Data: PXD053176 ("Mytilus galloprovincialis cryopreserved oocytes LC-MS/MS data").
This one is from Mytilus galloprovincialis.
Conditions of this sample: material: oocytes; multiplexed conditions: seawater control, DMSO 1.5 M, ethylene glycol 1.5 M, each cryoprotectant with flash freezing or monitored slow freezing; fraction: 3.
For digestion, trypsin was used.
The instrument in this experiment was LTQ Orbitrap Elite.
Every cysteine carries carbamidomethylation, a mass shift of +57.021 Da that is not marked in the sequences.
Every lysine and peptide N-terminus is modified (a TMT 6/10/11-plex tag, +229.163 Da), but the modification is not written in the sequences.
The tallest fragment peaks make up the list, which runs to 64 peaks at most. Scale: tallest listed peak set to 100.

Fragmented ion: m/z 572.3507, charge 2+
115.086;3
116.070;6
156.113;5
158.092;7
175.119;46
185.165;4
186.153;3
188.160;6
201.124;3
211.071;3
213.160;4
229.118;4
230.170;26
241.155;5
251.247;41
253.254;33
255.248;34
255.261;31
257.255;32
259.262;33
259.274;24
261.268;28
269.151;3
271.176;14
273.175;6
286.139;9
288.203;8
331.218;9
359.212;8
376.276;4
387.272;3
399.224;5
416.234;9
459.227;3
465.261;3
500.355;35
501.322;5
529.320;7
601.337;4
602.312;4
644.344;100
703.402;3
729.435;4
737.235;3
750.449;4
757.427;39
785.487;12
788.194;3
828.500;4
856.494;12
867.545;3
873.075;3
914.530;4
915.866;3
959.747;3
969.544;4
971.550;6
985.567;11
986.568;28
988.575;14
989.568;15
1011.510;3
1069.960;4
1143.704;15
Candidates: {"EGLDLVIR": "99%"}
Modified residues: only the fixed ones
Chemical formula: C48[13C]4H91N12[15N]O15
Matched intensity: 44%
Measured neutral mass: 1142.687 Da
Labelled peaks:
* 644.344 = b4
* 175.119 = y1
* 757.427 = b5
* 500.355 = y4
* 230.170 = tag ion
* 271.176 = y2-NH3
* 856.494 = b6
* 785.487 = y7
* 286.139 = internal GLD
* 331.218 = a1
* 416.234 = b2
* 288.203 = y2
* 359.212 = b1
* 529.320 = b3
* 158.092 = y1-NH3
* 399.224 = internal GLDL
* 501.322 = a3
* 828.500 = a6
* 729.435 = a5
* 387.272 = y3